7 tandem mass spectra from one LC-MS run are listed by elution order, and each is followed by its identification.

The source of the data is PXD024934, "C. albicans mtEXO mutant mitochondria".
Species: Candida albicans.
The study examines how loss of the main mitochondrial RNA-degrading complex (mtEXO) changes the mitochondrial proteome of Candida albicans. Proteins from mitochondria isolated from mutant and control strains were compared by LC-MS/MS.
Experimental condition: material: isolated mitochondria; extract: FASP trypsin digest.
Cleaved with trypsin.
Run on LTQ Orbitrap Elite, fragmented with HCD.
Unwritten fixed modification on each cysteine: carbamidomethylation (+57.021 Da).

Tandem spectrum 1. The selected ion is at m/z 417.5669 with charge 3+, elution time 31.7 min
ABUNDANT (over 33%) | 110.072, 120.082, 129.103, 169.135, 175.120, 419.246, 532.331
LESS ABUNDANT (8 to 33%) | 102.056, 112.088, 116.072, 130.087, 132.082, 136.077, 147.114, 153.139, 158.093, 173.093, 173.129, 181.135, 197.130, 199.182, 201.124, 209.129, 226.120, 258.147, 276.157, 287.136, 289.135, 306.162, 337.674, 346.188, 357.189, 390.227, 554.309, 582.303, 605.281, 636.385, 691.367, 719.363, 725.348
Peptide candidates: {"AERPQHLIMR": "99%"}
Cleavages seen: 6 of 9
Source protein: Ribonucleoside-diphosphate reductase (RNR1, Q5A0N3)
Position in protein: 164-173
Precursor neutral mass: 1249.679 Da
Peak labels: y1 (175.12), y2 (306.16), y3 (419.25), y4 (532.33), b3 (357.19), b5 (582.30), b6 (719.36), y1-NH3 (158.09), y2-NH3 (289.14), a2 (173.09), a5 (554.31), a6 (691.37), PQ internal (226.12), E immonium (102.06), H immonium (110.07), R-NH3 immonium (112.09)

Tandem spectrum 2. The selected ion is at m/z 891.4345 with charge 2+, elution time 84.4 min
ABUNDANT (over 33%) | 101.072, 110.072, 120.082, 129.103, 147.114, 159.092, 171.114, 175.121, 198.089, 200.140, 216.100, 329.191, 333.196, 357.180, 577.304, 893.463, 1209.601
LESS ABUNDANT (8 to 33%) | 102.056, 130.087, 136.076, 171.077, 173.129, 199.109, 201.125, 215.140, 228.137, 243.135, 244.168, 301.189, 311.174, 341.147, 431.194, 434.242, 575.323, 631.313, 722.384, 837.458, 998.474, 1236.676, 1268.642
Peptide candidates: {"QSIENPNEFFTQQAK selected as M+1": "90%"}
Cleavages seen: 5 of 14
Precursor neutral mass: 1780.854 Da (M+1 peak)
Peak labels: y1 (147.11), y5 (575.32), y6 (722.38), y10 (1209.60), b2 (216.10), y1-H2O (129.10), y1-NH3 (130.09), y2-H2O (200.14), y2-NH3 (201.13), b2-H2O (198.09), b3-H2O (311.17), a1 (101.07), a3 (301.19), ENP internal (341.15), IEN internal (357.18), E immonium (102.06), F immonium (120.08)

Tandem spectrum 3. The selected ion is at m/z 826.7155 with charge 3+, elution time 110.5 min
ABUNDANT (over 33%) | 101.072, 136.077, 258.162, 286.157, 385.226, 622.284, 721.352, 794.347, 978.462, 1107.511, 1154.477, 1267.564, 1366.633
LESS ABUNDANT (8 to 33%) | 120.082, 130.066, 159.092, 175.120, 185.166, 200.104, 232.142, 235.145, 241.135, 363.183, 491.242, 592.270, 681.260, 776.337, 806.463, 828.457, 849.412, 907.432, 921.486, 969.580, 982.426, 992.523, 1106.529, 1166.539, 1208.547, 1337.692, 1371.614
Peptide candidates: {"EGGEHGNILAQYTEEQVMQMGR selected as M+1": "99%"}
Cleavages seen: 13 of 21
Source protein: Hgt19p (HGT19, Q5A7L9)
Position in protein: 43-64
Precursor neutral mass: 2477.125 Da (M+1 peak)
Peak labels: y1 (175.12), y2 (232.14), y3 (363.18), y4 (491.24), y5 (622.28), y6 (721.35), y7 (849.41), y10 (1208.55), y11 (1371.61), b7 (681.26), b8 (794.35), b9 (907.43), b10 (978.46), b11 (1106.53), b8-H2O (776.34), AQ internal (200.10), Q immonium (101.07), Y immonium (136.08)

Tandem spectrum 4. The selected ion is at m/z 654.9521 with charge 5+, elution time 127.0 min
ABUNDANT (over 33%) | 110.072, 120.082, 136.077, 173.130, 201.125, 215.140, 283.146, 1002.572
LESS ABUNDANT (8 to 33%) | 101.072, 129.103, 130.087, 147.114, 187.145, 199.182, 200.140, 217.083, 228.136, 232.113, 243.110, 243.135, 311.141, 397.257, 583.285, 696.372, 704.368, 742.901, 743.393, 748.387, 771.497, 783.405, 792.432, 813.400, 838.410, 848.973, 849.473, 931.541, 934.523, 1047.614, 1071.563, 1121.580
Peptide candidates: {"TVQNASISLITDSNQIVYHHLSAIEHHLK selected as M+2": "90%"}
Cleavages seen: 9 of 28
Source protein: Rfa2p (RFA2, Q59Z33)
Position in protein: 141-169
Precursor neutral mass: 3269.724 Da (M+2 peak)
Peak labels: y1 (147.11), y3 (397.26), y8 (934.52), y9 (1047.61), y12++ (742.90), y13++ (792.43), y14++ (848.97), y19++ (1121.58), b2 (201.13), y1-H2O (129.10), y1-NH3 (130.09), b6-H2O (583.29), b7-H2O (696.37), b8-H2O (783.41), a2 (173.13), IT-CO internal (187.15), VQ-CO internal (200.14), IT internal (215.14), TD internal (217.08), VQ internal (228.14), QN internal (243.11), IE internal (243.14), Q immonium (101.07), H immonium (110.07), Y immonium (136.08), y14++ 13C (849.47)

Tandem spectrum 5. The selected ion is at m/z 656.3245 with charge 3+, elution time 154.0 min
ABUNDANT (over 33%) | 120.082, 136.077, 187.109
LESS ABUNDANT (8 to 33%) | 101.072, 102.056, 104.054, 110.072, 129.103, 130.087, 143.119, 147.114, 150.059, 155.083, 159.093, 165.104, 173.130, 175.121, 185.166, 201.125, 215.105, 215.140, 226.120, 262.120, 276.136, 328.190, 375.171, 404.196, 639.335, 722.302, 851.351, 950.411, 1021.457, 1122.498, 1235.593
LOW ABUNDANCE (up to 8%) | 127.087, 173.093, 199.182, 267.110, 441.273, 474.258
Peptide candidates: {"DVFQQILTAVEYCHSR selected as M+1": "98%"}
Cleavages seen: 8 of 15
Source protein: Serine/threonine protein kinase (KSP1, Q59WD8)
Position in protein: 166-181
Precursor neutral mass: 1965.952 Da (M+1 peak)
Peak labels: y1 (175.12), y5 (722.30), y6 (851.35), y7 (950.41), y8 (1021.46), y9 (1122.50), y10 (1235.59), b2 (215.11), a2 (187.11), TA-H2O internal (155.08), TA internal (173.09), LT internal (215.14), FQ internal (276.14), FQQ internal (404.20), Q immonium (101.07), E immonium (102.06), H immonium (110.07), F immonium (120.08), Y immonium (136.08)

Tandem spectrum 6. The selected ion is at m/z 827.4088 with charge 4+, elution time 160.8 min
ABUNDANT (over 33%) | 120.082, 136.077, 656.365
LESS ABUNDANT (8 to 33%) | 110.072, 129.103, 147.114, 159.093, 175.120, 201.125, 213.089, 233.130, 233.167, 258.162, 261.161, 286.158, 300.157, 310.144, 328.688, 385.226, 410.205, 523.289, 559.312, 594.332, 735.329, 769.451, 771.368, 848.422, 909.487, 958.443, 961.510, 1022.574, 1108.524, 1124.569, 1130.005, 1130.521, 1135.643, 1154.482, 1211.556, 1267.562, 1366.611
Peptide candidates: {"ITIHEIMEDEWFKQDMPDYLLPPDLSK selected as M+3": "90%"}
Cleavages seen: 8 of 26
Source protein: Carbon catabolite-derepressing protein kinase (SNF1, A0A1D8PN61)
Position in protein: 293-319
Precursor neutral mass: 3305.606 Da (M+3 peak)
Peak labels: y1 (147.11), y5 (559.31), y6 (656.37), y6++ (328.69), y7 (769.45), y7++ (385.23), b5 (594.33), b10 (1211.56), b15++ (958.44), b18++ (1130.01), y1-H2O (129.10), LS internal (201.13), PD internal (213.09), PPD internal (310.14), H immonium (110.07), F immonium (120.08), Y immonium (136.08), W immonium (159.09)

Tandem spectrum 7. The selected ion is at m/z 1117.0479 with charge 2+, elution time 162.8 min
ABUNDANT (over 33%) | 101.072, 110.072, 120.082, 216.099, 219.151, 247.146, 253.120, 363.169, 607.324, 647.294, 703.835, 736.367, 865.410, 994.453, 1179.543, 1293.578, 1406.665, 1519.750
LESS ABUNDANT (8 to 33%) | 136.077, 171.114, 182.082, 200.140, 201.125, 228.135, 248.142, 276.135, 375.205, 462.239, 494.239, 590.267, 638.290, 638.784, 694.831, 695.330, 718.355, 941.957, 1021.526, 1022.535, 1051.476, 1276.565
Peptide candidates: {"ELNHLEEEGQNLLSQFVAY": "99%"}
Cleavages seen: 12 of 18
Source protein: Mitochondrial outer membrane protein OM14 C-terminal domain-containing protein (CAALFM_C101490WA, Q5A8Z9)
Position in protein: 80-98
Precursor neutral mass: 2232.081 Da
Peak labels: y1 (182.08), y2 (253.12), b4 (494.24), b5 (607.32), b6 (736.37), b7 (865.41), b8 (994.45), b9 (1051.48), b10 (1179.54), b10++ (590.27), b11 (1293.58), b11++ (647.29), b12 (1406.67), b12++ (703.84), b13 (1519.75), b6-H2O (718.36), b11-H2O++ (638.29), b11-NH3++ (638.78), b12-H2O++ (694.83), VA internal (171.11), LN-CO internal (200.14), LS internal (201.13), SQ internal (216.10), FV-CO internal (219.15), LN internal (228.14), FV internal (247.15), QF-CO internal (248.14), QF internal (276.14), SQF internal (363.17), QFV internal (375.21), SQFV internal (462.24), Q immonium (101.07), H immonium (110.07), F immonium (120.08), Y immonium (136.08), b12-H2O++ 13C (695.33)